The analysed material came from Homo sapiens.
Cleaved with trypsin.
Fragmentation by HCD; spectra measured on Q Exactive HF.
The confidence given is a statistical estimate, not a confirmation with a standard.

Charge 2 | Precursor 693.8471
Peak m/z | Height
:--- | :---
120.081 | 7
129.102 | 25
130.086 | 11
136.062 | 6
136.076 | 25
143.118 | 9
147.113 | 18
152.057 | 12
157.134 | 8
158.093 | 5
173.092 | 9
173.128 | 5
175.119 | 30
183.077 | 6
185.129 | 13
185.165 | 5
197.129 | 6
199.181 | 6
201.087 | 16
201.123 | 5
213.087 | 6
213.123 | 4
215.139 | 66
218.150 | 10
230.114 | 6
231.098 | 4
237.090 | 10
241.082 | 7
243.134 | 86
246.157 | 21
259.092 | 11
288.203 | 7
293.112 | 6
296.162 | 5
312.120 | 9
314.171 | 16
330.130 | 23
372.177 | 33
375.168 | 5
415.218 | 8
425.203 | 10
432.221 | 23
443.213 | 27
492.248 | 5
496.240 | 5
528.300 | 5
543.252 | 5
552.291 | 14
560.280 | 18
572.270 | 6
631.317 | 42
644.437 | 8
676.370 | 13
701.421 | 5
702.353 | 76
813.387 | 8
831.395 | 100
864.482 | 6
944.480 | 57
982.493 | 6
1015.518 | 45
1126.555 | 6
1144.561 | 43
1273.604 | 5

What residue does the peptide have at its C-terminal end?
Residue: arginine (R).

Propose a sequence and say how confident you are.
LEEALEAAQGEAR
Chance of being right: 0.99

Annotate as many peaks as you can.
157.134 [internal AL-CO], 158.093 [y1-NH3], 173.092 [internal EA-CO], 175.119 [y1], 183.077 [internal EA-H2O], 185.129 [internal AL], 201.087 [internal EA], 215.139 [a2], 231.098 [internal EE-CO], 241.082 [internal EE-H2O], 243.134 [b2], 246.157 [y2], 259.092 [internal EE], 296.162 [internal EAL-H2O], 312.120 [internal EEA-H2O], 314.171 [internal EAL], 330.130 [internal EEA], 372.177 [b3], 415.218 [a4], 425.203 [b4-H2O], 432.221 [y4], 443.213 [b4], 543.252 [y5-NH3], 560.280 [y5], 631.317 [y6], 702.353 [y7], 813.387 [y8-H2O], 831.395 [y8], 944.480 [y9], 1015.518 [y10], 1126.555 [y11-H2O], 1144.561 [y11], 1273.604 [y12]